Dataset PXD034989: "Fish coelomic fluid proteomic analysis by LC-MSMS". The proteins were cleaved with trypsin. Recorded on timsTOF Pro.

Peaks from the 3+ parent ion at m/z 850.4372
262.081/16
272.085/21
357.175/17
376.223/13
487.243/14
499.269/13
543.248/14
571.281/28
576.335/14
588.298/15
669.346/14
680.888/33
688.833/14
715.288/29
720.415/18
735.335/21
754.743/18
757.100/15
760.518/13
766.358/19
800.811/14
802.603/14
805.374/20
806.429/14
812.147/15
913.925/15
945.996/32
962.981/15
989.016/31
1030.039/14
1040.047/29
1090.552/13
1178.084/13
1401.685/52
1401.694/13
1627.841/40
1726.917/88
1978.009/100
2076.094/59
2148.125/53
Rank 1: DSSIAVSYVIIPM[+15.9949]TLGNHM[+15.9949]IEVK
Probability correct: 60%
Alternatives: none found
Interpreted peaks:
262.081/16 (?)
272.085/21 (b3-18)
357.175/17 (?)
376.223/13 (internal YVI)
487.243/14 (?)
499.269/13 (?)
543.248/14 (?)
571.281/28 (?)
576.335/14 (?)
588.298/15 (?)
669.346/14 (?)
680.888/33 (?)
688.833/14 (?)
715.288/29 (?)
720.415/18 (?)
735.335/21 (?)
754.743/18 (?)
757.100/15 (?)
760.518/13 (?)
766.358/19 (?)
800.811/14 (?)
802.603/14 (?)
805.374/20 (b8-18)
806.429/14 (?)
812.147/15 (?)
913.925/15 (?)
945.996/32 (?)
962.981/15 (?)
989.016/31 (y17(2+))
1030.039/14 (y18-17(2+))
1040.047/29 (?)
1090.552/13 (?)
1178.084/13 (?)
1401.685/52 (y12)
1401.694/13 (?)
1627.841/40 (y14)
1726.917/88 (y15)
1978.009/100 (?)
2076.094/59 (y18)
2148.125/53 (?)